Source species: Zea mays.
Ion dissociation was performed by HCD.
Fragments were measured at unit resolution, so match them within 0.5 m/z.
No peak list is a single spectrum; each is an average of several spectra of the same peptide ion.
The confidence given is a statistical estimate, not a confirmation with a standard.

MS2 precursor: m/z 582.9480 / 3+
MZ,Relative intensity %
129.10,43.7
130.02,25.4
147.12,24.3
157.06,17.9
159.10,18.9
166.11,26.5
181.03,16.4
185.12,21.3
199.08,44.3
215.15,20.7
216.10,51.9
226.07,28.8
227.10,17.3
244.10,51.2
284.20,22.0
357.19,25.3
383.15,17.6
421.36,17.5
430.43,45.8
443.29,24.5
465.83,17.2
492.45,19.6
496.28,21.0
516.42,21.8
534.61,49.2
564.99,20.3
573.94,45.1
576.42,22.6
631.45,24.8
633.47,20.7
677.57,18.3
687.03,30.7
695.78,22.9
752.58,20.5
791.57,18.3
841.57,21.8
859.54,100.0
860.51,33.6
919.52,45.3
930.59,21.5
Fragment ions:
- 147.12: y1
- 284.20: y2
- 496.28: y4
- 633.47: y5
- 859.54: y7
- 430.43: y7(2+)
- 930.59: y8
- 465.83: y8(2+)
- 516.42: y9(2+)
- 573.94: y10(2+)
- 631.45: y11(2+)
- 695.78: y12(2+)
- 752.58: y13(2+)
- 244.10: b2
- 357.19: b3
- 534.61: b14(3+)
- 129.10: y1-H2O
- 564.99: y10-H2O(2+)
- 687.03: y12-H2O(2+)
- 226.07: b2-H2O
- 216.10: a2
- 383.15: y3 or y10(3+)
- 421.36: y7-H2O(2+) or y11(3+)
- 860.51: y7 13C
Peptide: NELEDDTAPEHIVHK
Estimated confidence: 99%
Modifications: none
Monoisotopic mass: 1745.8220 Da
Matched intensity: 67%
Backbone bonds with an ion: 11 of 14
Stretches of unproven order: N1-E2, P9-E10, I12-V13